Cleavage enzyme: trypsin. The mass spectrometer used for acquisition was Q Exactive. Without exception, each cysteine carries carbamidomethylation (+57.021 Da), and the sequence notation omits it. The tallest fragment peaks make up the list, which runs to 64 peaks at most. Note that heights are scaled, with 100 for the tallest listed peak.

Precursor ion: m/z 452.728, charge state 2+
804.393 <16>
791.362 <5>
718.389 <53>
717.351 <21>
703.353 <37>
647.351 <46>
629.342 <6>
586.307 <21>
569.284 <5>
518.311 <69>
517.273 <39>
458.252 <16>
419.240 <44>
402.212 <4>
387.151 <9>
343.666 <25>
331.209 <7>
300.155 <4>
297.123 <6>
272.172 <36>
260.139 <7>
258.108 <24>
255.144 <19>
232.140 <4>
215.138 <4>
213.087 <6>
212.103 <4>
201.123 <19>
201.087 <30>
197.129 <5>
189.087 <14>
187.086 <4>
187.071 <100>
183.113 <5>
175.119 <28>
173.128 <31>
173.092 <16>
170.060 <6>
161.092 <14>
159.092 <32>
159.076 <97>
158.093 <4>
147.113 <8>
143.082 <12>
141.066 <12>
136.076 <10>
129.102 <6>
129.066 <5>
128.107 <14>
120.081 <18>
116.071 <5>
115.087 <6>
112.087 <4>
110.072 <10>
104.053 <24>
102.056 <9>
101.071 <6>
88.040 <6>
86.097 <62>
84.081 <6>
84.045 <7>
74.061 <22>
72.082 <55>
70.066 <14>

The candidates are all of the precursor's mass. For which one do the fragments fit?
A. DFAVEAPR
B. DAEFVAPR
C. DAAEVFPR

Final answer: C, DAAEVFPR. Matches (b and y ions) = 2 for A, 4 for B and 9 for C.

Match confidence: 99%
Peak identities:
Imm-P 70.066
Imm-V 72.082
Imm-E-H2O 84.045
a1 88.040
Imm-E 102.056
Imm-R-NH3 112.087
internal AA-CO 115.087
Imm-F 120.081
internal AA 143.082
y1-NH3 158.093
a2 159.076
internal AE-CO 173.092
y1 175.119
b2 187.071
internal AE 201.087
y2-NH3 255.144
b3 258.108
y2 272.172
internal AEV 300.155
b4 387.151
y3-NH3 402.212
y3 419.240
y4 518.311
y5-H2O 629.342
y5 647.351
y6 718.389